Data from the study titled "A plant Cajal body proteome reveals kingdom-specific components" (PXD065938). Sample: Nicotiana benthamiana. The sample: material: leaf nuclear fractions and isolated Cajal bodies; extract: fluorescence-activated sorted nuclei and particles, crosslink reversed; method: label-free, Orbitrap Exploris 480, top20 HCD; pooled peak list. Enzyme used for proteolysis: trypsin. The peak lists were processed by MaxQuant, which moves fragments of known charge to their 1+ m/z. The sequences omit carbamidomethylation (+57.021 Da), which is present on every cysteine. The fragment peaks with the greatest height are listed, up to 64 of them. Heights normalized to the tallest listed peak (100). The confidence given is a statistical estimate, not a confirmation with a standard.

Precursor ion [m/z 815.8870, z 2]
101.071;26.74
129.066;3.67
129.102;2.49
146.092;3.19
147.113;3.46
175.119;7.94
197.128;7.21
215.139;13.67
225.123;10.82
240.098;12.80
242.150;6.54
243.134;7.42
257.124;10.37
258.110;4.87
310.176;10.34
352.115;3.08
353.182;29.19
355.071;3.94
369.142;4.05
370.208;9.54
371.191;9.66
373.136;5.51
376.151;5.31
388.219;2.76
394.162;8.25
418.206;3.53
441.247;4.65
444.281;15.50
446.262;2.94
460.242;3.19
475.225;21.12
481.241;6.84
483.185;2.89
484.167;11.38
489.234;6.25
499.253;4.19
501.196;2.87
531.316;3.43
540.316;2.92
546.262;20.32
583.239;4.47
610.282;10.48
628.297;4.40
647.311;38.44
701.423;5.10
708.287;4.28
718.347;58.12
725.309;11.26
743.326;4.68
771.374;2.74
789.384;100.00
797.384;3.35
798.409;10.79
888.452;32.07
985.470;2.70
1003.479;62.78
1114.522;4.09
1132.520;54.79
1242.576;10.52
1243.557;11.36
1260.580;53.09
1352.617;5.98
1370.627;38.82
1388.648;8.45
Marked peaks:
y1 +R	175.12
y4 +GGE	418.21
y5 +G	475.23
y6 +A	546.26
y7 +T	647.31
y8 +A	718.35
y9 +A	789.38
y10 +V	888.45
y11 +D	1003.48
y12 +E	1132.52
y13 +Q	1260.58
y14 +Q	1388.65
b2 +EL	243.13
b3 +Q	371.19
b4 +Q	499.25
b5 +E	628.30
b6 +D	743.33
y9-H2O	771.37
y11-H2O	985.47
y13-H2O	1242.58
y13-NH3	1243.56
y14-H2O	1370.63
b2-H2O	225.12
b3-H2O	353.18
b4-H2O	481.24
b5-H2O	610.28
b6-H2O	725.31
a2	215.14
internal AG	129.07
internal QE-H2O	240.10
internal LQ	242.15
internal QQ	257.12
internal QE	258.11
internal LQQ	370.21
internal QED	373.14
internal QQED	501.20
Imm-Q	101.07
Peptide call: ELQQEDVAATAGGGER, almost certain
Chemical formula: C65H107N21O28
Mass error: +0.0 ppm
Share of listed intensity explained: 83%
Cleavages seen: 12 of 15
Observed mass: 1629.759 Da